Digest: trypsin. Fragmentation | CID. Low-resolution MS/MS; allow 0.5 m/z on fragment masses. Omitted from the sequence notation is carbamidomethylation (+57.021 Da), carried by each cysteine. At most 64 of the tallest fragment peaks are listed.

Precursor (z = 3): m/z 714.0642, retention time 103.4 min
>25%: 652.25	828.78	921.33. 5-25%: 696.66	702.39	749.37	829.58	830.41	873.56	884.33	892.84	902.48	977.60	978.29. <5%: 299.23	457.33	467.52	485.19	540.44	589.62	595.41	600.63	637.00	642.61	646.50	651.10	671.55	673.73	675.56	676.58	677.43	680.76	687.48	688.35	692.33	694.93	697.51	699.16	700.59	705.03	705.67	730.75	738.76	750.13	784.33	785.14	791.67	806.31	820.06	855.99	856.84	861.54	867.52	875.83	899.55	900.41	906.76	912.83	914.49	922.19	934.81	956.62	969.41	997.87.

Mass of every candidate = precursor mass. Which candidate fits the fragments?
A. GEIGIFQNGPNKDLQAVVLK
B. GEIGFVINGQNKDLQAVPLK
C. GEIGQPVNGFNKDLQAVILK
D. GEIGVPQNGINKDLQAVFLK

It's C: GEIGQPVNGFNKDLQAVILK.

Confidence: 99%
Labelled peaks:
  899.55 y8
  828.78 y15^2
  892.84 y16^2
  921.33 y17^2
  977.60 y18^2
  652.25 y18^3
  485.19 b5